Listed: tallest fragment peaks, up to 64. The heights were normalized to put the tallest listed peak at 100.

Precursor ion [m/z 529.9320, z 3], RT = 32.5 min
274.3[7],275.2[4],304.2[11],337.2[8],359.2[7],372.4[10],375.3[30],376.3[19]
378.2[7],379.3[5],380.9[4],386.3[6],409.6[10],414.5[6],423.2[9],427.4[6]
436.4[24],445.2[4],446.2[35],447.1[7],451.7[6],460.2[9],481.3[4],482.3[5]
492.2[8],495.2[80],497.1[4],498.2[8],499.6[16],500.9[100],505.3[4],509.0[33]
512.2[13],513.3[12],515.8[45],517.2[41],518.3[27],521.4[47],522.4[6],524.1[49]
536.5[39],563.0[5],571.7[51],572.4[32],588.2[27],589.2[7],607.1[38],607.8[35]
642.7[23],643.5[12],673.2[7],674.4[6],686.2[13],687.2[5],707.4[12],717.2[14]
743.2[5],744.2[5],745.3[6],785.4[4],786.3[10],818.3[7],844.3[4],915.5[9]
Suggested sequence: [+229.1629]-ETPEGQEAAAAER - high
Formula: C62[13C]4H107N18[15N]O26; Precursor mass error: +0.2 ppm; Source protein: Probable RNA polymerase II nuclear localization protein SLC7A6OS (Slc7a6os, Q7TPE5); Measured neutral mass: 1586.774 Da
Assignments:
* 375.3 = y3
* 423.2 = y8++
* 436.4 = b6++
* 446.2 = y4
* 447.1 = y4 isotope
* 451.7 = y9++
* 460.2 = b2
* 500.9 = b7++
* 517.2 = y5
* 524.1 = precursor-H2O+++
* 536.5 = b8++
* 571.7 = b9++
* 588.2 = y6
* 589.2 = y6 isotope
* 607.1 = b10++
* 642.7 = b11++
* 686.2 = b4
* 687.2 = b4 isotope
* 707.4 = b12++
* 717.2 = y7

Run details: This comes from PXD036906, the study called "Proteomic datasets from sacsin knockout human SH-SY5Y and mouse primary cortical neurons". Sample origin: Mus musculus. Protease for the digest: trypsin. Ion dissociation was performed by CID. MS2 resolution: low (0.5 m/z tolerance).